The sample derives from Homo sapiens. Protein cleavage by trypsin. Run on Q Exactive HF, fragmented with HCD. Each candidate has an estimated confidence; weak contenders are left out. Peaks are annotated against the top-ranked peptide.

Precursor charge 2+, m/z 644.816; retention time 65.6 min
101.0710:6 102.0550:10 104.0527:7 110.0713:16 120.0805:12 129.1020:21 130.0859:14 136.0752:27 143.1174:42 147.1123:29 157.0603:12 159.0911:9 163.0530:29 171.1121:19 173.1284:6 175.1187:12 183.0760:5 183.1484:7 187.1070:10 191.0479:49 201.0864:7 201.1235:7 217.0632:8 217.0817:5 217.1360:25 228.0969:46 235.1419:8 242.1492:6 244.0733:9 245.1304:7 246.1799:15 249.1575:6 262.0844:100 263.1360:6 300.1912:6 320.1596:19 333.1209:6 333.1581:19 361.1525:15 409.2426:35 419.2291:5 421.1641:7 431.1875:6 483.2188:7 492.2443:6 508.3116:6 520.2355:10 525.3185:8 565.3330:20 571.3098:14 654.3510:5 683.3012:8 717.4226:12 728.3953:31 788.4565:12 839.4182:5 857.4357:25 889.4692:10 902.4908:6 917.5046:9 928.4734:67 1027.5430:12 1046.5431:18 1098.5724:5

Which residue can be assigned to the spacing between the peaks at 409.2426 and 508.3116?
Between the peaks lies a gap of 99.0690, matching valine (V), for which the residue mass is 99.0684.

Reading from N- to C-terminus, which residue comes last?
It is lysine (K).

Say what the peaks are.
147.1123 y1 | 246.1799 y2 | 409.2426 y3 | 508.3116 y4 | 565.3330 y5 | 728.3953 y6 | 857.4357 y7 | 928.4734 y8 | 1027.5430 y9 | 1098.5724 y10 | 191.0479 b2 | 262.0844 b3 | 361.1525 b4 | 129.1020 y1-H2O | 130.0859 y1-NH3 | 839.4182 y7-H2O | 244.0733 b3-H2O | 163.0530 a2 | 333.1581 a4 | 143.1174 AV-CO internal | 171.1121 AV internal | 183.0760 AE-H2O internal | 201.0864 AE internal | 235.1419 VY-CO internal | 242.1492 AVA internal | 263.1360 VY internal | 320.1596 YGV internal | 419.2291 GVYV internal | 483.2188 YGVY internal | 102.0550 E immonium | 136.0752 Y immonium

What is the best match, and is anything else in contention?
SCAVAEYGVYVK (confidence 0.99)

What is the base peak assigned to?
m/z 262.0844 = b3; the first 3 residues (SCA), charge 1+.

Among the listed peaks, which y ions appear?
y1, y2, y3, y4, y5, y6, y7, y8, y9 and y10.